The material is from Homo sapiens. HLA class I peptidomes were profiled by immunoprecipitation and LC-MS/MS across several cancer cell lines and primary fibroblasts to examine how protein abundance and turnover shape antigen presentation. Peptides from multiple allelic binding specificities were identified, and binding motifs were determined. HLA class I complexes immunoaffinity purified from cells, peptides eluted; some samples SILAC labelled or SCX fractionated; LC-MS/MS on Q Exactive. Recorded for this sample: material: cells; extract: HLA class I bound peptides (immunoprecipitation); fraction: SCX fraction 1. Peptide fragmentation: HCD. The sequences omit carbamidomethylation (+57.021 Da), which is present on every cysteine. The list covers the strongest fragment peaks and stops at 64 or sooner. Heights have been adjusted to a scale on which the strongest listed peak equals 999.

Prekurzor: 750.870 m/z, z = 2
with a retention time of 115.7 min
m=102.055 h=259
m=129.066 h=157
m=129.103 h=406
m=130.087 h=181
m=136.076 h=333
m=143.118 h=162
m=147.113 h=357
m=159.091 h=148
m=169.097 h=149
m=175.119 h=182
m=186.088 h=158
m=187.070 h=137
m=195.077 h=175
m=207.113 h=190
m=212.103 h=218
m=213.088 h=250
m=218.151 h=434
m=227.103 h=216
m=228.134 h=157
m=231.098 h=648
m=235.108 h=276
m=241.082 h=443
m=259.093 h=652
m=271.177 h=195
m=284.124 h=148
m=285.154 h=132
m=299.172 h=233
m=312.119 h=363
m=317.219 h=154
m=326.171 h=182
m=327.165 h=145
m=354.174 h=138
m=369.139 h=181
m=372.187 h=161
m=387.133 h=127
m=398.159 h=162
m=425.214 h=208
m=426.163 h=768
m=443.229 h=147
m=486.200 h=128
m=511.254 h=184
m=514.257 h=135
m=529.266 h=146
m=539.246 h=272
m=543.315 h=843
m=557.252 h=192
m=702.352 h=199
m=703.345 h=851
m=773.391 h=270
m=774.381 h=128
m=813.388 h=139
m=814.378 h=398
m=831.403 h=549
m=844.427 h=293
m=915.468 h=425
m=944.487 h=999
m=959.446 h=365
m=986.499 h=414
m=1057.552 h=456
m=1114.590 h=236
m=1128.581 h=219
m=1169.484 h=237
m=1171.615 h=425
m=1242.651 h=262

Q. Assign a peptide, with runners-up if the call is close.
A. EEAGGLLQCPEVAK
Confidence: firm, 99%

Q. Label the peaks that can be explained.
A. 102.06 = a1; 129.07 = AG internal; 129.10 = y1-H2O; 130.09 = y1-NH3; 147.11 = y1; 186.09 = AGG internal; 218.15 = y2; 227.10 = PE internal; 228.13 = GGL internal; 231.10 = a2; 241.08 = b2-H2O; 259.09 = b2; 299.17 = AGGL internal; 312.12 = b3-H2O; 317.22 = y3; 326.17 = PEV internal; 369.14 = b4-H2O; 387.13 = CPE internal; 426.16 = b5-H2O; 486.20 = CPEV internal; 529.27 = a6; 539.25 = b6-H2O; 543.32 = y5; 557.25 = b6; 703.35 = y6; 813.39 = y7-H2O; 814.38 = y7-NH3; 831.40 = y7; 944.49 = y8; 1114.59 = y10; 1171.62 = y11; 1242.65 = y12

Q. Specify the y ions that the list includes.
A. y1, y2, y3, y5, y6, y7, y8, y10, y11 and y12.

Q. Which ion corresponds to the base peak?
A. The peak at m/z 944.487 is the ion y8, which here means the last 8 residues (LQCPEVAK), charge 1+.

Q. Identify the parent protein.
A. Retinoic acid-induced protein 1 (RAI1, Q7Z5J4), residues 820 to 833.